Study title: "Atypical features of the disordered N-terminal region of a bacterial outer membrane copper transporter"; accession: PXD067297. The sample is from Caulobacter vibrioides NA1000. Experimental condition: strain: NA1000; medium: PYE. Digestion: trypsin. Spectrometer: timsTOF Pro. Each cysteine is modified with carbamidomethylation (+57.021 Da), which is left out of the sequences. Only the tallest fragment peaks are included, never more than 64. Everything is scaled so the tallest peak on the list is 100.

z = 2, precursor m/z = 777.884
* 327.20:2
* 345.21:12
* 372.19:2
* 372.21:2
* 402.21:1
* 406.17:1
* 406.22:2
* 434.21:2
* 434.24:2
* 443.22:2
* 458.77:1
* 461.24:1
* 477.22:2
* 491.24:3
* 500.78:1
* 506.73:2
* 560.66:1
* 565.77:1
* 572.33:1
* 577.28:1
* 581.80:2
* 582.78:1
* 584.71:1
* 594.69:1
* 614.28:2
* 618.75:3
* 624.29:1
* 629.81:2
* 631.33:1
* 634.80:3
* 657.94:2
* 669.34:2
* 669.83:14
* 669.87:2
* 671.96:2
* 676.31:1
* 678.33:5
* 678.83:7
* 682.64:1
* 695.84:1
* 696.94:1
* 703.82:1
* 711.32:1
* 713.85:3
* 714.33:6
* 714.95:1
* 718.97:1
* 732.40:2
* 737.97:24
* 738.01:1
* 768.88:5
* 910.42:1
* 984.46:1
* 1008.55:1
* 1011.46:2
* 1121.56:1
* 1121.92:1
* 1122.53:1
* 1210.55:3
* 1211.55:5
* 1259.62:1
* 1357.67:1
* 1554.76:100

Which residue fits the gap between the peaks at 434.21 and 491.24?
Here the gap is 57.03, a match for glycine (G) with its residue mass of 57.02.

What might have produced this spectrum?
GAAPHGGGAFSGKDPTK
ID confidence: near certain
Not ruled out: none found

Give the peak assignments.
1554.76 (p), 669.83 (y(14)-17^2), 345.21 (y(3)), 678.83 (y(14)^2 13C), 678.33 (y(14)^2), 768.88 (p-18^2), 713.85 (y(15)^2), 1210.55 (b(14)), 491.24 (b(6)), 669.34 (y(14)-18^2), 629.81 (y(13)^2), 732.40 (y(7)), 443.22 (y(4)-17), 434.21 (b(5)), 477.22 (int. PHGGGA), 406.22 (a(5)), 1121.56 (y(12)), 910.42 (b(11)), 695.84 (b(16)-18^2), 676.31 (b(9))

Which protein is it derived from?
Methionine adenosyltransferase (metK, A0A0H3C5U2), residues 274 to 290.

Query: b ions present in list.
b5, b6, b9, b11 and b14.

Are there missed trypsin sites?
The chain stayed uncut after K13, which makes 1.